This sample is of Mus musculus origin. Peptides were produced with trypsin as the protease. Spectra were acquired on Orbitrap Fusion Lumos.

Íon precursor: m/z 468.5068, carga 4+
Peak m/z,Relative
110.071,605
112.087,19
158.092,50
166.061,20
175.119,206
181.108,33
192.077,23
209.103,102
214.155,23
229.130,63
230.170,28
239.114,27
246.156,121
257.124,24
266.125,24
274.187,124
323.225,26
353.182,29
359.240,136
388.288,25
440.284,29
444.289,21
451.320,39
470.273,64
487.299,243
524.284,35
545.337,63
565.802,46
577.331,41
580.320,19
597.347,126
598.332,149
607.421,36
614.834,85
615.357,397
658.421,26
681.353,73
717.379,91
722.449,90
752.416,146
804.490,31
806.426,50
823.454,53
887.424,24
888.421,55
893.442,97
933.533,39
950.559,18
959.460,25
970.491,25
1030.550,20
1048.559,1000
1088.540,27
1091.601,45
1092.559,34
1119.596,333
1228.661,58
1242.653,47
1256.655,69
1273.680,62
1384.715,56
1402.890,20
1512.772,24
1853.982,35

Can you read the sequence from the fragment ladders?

Precursor m/z 468.5068 at 4+ works out to 1869.998 Da neutral mass.

The y series is read from the C-terminus and starts from water plus a proton (19.018):
y1 175.119: +156.101 = R
y2 246.156: +71.037 = A
y3 359.240: +113.084 = L/I
y4 487.299: +128.059 = Q
y5 615.357: +128.058 = Q
y6 752.416: +137.059 = H
y7 823.454: +71.038 = A
From the last y ion to the whole peptide (MH+): 1047.55 = residues left unassigned

b series, N-terminal residue first, counted from a proton (1.007):
b? 804.490: +803.483 = residues left unassigned
b? 933.533: +129.043 = E
b? 1048.559: +115.026 = D
b? 1119.596: +71.037 = A
b? 1256.655: +137.059 = H
b? 1384.715: +128.060 = Q
b? 1512.772: +128.057 = Q
Subtracting water and the last b ion from MH+: 340.22 = residues left unassigned

These steps get as far as <803.483>EDAHQQLAR, leaving the gaps open. Each L may be isoleucine.

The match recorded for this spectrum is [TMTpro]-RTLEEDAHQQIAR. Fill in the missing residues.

- [TMTpro]-RTLE: calculated 803.483, observed 803.483
Whole peptide: calculated 1869.998 Da, measured 1869.998.

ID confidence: secure
Peak assignments:
| m/z | ion |
|---|---|
| 110.071 | imm. H |
| 112.087 | imm. R-17 |
| 158.092 | y1-17 |
| 175.119 | y1 |
| 181.108 | internal AH-28 |
| 209.103 | internal AH |
| 229.130 | y2-17 |
| 246.156 | y2 |
| 257.124 | internal QQ |
| 266.125 | internal HQ |
| 359.240 | y3 |
| 470.273 | y4-17 |
| 487.299 | y4 |
| 545.337 | b2-17 |
| 598.332 | y5-17 |
| 615.357 | y5 |
| 658.421 | b3-17 |
| 752.416 | y6 |
| 804.490 | b4 |
| 806.426 | y7-17 |
| 823.454 | y7 |
| 933.533 | b5 |
| 1030.550 | b6-18 |
| 1048.559 | b6 |
| 1091.601 | a7 |
| 1119.596 | b7 |
| 1228.661 | a8 |
| 1256.655 | b8 |
| 1384.715 | b9 |
| 1512.772 | b10 |